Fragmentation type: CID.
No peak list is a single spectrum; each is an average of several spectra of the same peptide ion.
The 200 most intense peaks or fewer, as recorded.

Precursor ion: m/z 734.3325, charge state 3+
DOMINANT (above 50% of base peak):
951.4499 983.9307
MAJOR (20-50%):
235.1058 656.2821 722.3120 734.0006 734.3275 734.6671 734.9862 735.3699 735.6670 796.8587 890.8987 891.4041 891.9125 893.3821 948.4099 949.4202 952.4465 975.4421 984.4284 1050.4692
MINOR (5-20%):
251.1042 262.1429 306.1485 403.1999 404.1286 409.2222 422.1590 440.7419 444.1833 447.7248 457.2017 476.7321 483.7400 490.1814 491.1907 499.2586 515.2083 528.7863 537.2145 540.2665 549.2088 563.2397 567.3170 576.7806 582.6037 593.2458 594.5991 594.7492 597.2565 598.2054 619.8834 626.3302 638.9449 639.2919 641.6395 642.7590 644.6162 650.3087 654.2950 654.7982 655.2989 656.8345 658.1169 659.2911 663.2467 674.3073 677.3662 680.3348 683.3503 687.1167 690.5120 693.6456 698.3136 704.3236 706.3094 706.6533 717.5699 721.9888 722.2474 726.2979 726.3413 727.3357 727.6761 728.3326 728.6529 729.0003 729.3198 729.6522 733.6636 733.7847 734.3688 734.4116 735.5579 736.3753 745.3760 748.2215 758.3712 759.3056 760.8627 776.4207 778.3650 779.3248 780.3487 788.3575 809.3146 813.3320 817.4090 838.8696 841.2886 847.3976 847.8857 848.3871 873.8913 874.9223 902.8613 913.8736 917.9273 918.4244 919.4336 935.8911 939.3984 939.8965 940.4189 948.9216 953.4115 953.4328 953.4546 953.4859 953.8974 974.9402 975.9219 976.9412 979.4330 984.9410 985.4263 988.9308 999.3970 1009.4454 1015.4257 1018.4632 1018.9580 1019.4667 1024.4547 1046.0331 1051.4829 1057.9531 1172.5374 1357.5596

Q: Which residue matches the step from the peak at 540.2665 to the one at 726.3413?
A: A residue mass of 186.0793, that of tryptophan (W), matches the observed gap of 186.0748.

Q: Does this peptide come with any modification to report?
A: No, there is none to report.

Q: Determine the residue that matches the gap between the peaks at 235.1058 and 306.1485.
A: For a gap of 71.0427, the match is alanine (A), with residue mass 71.0371.

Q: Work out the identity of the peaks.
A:
* 235.1058 = b2
* 306.1485 = b3
* 409.2222 = y3
* 457.2017 = VDQN internal
* 490.1814 = b5-H2O
* 491.1907 = b5-H2O+i
* 540.2665 = y4
* 656.2821 = y17^3
* 704.3236 = y11^2
* 726.3413 = y5
* 727.3357 = y5+i
* 728.3326 = p-H2O^3
* 728.6529 = p-NH3^3
* 734.3275 = p^3
* 734.6671 = p^3+i
* 788.3575 = y13-NH3^2
* 796.8587 = y13^2
* 838.8696 = y14-NH3^2
* 847.3976 = y14^2
* 847.8857 = y14^2+i
* 848.3871 = y14^2+2i
* 890.8987 = y15^2
* 891.4041 = y15^2+i
* 891.9125 = y15^2+2i
* 893.3821 = b9
* 939.3984 = y16-H2O^2
* 939.8965 = y16-NH3^2
* 948.4099 = y16^2
* 948.9216 = y16^2+i
* 949.4202 = y16^2+2i
* 951.4499 = y7
* 952.4465 = y7+i
* 953.4546 = y7+2i
* 974.9402 = b17^2
* 975.4421 = y17-NH3^2
* 983.9307 = y17^2
* 984.4284 = y17^2+i
* 984.9410 = y17^2+2i
* 985.4263 = y17^2+3i

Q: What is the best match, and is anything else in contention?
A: SFADSTGQVDQNPQWMRPH (0.99)